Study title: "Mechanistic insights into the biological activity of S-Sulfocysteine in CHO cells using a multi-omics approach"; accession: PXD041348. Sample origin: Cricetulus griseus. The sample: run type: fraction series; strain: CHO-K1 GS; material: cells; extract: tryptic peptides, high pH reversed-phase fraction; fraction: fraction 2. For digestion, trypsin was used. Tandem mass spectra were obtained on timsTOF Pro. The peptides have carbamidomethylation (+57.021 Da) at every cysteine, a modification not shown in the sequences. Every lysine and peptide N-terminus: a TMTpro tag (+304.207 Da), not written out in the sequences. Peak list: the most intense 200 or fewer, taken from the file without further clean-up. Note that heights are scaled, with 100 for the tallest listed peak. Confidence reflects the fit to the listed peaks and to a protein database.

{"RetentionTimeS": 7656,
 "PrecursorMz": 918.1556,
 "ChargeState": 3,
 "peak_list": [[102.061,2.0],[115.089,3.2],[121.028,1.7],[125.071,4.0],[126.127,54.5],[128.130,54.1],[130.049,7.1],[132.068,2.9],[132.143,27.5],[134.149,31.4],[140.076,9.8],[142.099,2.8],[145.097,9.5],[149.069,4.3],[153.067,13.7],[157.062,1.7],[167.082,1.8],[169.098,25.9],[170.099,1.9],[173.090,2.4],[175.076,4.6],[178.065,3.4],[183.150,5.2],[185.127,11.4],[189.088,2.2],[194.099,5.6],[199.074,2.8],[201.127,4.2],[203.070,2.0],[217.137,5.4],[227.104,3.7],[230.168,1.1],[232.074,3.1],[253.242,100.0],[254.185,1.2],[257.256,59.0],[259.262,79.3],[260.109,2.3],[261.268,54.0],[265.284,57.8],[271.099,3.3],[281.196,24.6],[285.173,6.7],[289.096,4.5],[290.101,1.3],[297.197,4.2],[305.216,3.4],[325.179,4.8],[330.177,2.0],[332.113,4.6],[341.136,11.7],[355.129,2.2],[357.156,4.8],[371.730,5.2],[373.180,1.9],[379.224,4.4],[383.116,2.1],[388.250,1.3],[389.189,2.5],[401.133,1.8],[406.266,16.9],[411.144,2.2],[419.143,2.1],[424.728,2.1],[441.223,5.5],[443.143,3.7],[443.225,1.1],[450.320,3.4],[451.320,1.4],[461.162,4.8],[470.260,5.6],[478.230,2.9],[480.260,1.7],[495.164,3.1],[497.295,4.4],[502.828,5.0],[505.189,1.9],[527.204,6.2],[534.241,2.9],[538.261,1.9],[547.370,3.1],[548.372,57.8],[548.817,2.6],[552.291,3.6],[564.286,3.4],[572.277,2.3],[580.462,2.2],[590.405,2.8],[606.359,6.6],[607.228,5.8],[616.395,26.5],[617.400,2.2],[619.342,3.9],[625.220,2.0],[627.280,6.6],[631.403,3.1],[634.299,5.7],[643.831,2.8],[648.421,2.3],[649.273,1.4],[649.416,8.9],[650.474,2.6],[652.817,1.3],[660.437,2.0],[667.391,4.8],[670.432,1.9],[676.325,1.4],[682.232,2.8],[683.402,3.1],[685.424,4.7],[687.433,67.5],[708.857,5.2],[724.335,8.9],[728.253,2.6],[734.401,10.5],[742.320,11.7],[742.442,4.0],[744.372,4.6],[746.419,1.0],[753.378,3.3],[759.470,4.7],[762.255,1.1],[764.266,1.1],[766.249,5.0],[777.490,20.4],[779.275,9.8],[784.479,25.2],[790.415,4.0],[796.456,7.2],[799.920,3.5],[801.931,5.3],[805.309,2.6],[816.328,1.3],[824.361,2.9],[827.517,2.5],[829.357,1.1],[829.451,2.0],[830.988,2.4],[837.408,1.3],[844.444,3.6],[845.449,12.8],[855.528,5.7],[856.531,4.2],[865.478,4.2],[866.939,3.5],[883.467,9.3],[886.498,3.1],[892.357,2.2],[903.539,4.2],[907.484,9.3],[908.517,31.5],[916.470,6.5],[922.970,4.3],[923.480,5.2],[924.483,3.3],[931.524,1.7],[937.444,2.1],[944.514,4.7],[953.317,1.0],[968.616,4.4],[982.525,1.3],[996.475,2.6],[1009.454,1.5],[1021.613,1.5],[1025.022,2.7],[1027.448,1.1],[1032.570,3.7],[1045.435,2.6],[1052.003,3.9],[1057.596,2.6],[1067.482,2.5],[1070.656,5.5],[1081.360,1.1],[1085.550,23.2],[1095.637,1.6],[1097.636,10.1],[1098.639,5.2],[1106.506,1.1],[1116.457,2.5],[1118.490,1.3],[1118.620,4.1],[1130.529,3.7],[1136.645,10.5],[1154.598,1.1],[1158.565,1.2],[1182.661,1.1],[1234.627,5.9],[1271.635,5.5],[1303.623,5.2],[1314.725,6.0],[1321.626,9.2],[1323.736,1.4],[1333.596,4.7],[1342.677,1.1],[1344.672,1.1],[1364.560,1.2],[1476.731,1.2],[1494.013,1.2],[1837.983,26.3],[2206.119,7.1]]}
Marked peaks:
m/z 548.372: y2 +PK
m/z 649.416: y3 +T
m/z 777.490: y4 +Q
m/z 908.517: y5 +M
m/z 1021.613: y6 +I
m/z 1136.645: y7 +D
m/z 619.342: y8^2 +T
m/z 406.266: b1 +T
m/z 616.395: b3 +PI
m/z 687.433: b4 +A
m/z 784.479: b5 +P
m/z 855.528: b6 +A
m/z 968.616: b7 +L
m/z 1097.636: b8 +E
m/z 631.403: y3-H2O
m/z 759.470: y4-H2O
m/z 1118.620: y7-H2O
m/z 1025.022: y16-NH3^2
m/z 419.143: ESDS internal
m/z 305.216: intact tag
m/z 126.127: tag reporter
m/z 128.130: tag reporter
m/z 132.143: tag reporter
m/z 134.149: tag reporter
m/z 617.400: b3 13C
m/z 856.531: b6 13C
m/z 1098.639: b8 13C
Top hit: TPIAPALEESDSTDIMQTPK
Chance of being right: 0.99
Modifications: only the fixed ones; Elemental formula: C107[13C]14H200N24[15N]4O41S; Calculated mass: 2751.4498 Da; Taxon: Cricetulus griseus; Residues whose order the peaks leave open: P2-I3, E9-S12, P19-K20